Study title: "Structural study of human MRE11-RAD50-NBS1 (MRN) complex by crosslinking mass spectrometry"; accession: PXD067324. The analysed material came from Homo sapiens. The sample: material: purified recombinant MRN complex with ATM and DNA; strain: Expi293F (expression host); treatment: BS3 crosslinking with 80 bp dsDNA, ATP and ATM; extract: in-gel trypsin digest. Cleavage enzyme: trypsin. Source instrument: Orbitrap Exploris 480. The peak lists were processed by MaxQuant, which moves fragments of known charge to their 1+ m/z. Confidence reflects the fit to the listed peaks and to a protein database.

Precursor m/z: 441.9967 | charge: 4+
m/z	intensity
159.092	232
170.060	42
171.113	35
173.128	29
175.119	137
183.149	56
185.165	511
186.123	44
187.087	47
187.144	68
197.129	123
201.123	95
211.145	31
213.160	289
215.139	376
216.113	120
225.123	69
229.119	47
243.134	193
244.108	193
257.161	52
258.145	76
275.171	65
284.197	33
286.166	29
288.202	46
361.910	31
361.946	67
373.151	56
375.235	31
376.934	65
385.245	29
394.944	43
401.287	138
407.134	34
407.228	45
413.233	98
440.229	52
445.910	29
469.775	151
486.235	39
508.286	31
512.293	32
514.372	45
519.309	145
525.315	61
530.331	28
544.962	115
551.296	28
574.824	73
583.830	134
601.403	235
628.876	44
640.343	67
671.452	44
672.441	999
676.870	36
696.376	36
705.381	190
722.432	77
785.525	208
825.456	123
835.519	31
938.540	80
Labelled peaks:
imm W 159.09
a2+ 215.14
b2-H2O+ 225.12
b2+ 243.13
y2-H2O+ 257.16
y2-NH3+ 258.15
y2+ 275.17
internal-GWE 373.15
y7++ 469.78
internal-ELGW 486.24
y12+++ 508.29
y8++ 519.31
y4+ 525.32
y13+++ 551.30
y9-H2O++ 574.82
y9++ 583.83
y5+ 640.34
y10++ 676.87
y11-H2O++ 696.38
y11++ 705.38
y6+ 825.46
y7+ 938.54
Proposed peptide: IELGWEVIK(cam)DHLQK
Confidence in the match: very likely
Other contenders: none in contention
PTMs: carbamidomethylation on K9 | Chemical formula: C81H129N21O23 | Precursor error: +0.4 ppm | Matched intensity: 34% | Cleavages seen: 11 of 13 | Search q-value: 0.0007 | Observed mass: 1763.958 Da | Residues the ladder does not order: H11-L12, Q13-K14